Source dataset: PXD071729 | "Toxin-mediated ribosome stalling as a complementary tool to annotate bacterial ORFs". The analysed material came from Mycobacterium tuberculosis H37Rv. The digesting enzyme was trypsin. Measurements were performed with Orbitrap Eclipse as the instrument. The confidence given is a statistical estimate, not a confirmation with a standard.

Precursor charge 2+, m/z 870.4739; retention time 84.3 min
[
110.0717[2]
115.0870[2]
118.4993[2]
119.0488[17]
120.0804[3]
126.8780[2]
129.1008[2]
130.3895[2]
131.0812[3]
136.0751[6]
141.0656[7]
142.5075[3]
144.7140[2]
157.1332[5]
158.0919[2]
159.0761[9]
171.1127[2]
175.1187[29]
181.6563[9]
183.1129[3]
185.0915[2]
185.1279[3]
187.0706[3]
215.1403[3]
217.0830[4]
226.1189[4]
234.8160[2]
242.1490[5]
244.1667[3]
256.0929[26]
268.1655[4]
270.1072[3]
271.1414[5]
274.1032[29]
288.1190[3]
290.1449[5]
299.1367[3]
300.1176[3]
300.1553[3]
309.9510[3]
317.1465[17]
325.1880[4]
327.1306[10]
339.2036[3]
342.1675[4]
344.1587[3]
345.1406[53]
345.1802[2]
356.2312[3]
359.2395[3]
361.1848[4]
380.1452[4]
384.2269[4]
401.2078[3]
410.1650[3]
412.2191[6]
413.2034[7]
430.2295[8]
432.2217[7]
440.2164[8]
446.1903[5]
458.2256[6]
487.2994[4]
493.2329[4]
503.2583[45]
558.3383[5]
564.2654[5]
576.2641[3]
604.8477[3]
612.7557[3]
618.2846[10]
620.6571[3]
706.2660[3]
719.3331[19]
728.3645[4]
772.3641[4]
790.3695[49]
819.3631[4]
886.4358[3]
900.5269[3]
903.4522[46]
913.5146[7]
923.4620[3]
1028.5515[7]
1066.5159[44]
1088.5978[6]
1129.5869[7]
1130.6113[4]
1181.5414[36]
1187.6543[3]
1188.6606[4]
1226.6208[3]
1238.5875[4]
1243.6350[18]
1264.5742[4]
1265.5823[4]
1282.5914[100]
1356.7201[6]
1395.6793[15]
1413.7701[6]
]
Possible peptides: {"IGAAALNTDQNIAGALAR": 0.90}
Mods: none
Molecular formula: C73H126N24O25
Monoisotopic mass: 1738.9326 Da
Precursor error: +0.4 ppm
Intensity explained: 12%
Cleavages seen: 11 of 17
Source protein: Polyprenol-phosphate-mannose-dependent alpha-(1-2)-phosphatidylinositol mannoside mannosyltransferase (Rv2181, P9WMZ9)
Residues: 255-272
Taxon: Mycobacterium tuberculosis
Neutral mass: 1738.933 Da
Peak assignments:
| m/z | ion |
|---|---|
| 175.1187 | y1 |
| 1243.6350 | y12 |
| 1129.5869 | y11 |
| 913.5146 | y9 |
| 1028.5515 | y10 |
| 1356.7201 | y13 |
| 558.3383 | y6 |
| 242.1490 | b3 |
| 487.2994 | y5 |
| 384.2269 | b5 |
| 1226.6208 | y12-NH3 |
| 356.2312 | a5 |
| 359.2395 | y3 |
| 158.0919 | y1-NH3 |
| 171.1127 | b2 |
Likely co-fragmented peptide: GTDAITDYLATDAAADR, 2+, precursor 870.41. Ions: b2 159.0761, b3 274.1032, y2 290.1449, b4 345.1406, y3 361.1848, y4 432.2217, b5 458.2256, y5 503.2583, y6 618.2846, y7 719.3331, y8 790.3695, y9 903.4522, y10 1066.5159, y11 1181.5414, y12 1282.5914, y13 1395.6793